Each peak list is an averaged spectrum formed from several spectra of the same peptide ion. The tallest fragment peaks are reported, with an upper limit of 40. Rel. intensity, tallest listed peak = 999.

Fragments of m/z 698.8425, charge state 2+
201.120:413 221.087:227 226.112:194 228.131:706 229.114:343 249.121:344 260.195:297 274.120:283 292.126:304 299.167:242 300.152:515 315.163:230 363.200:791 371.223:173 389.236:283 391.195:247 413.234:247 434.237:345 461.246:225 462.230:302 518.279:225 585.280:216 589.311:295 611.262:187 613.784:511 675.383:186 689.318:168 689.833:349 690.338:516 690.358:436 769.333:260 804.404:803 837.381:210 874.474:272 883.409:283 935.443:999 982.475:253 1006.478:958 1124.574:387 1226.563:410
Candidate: GLGYAMNTAEELK, probability 99%
Elemental formula: C60H97N15O21S; Monoisotopic mass: 1395.6704 Da; Share of listed intensity explained: 64%; Bond coverage: 10 of 12
Peak labels:
935.443,y8
1006.478,y9
804.404,y7
363.200,a4
228.131,b3
690.338,parent-H2O(2+)+i
613.784,y11(2+)
690.358,y6
1226.563,y11
689.833,parent-H2O(2+)
434.237,a5
292.126,internal GYA
462.230,b5
260.195,y2
589.311,y5
389.236,y3
391.195,b4
221.087,internal GY
518.279,y4
585.280,y10(2+)
371.223,y3-H2O

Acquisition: The sample under study is from Zea mays. These are CID spectra.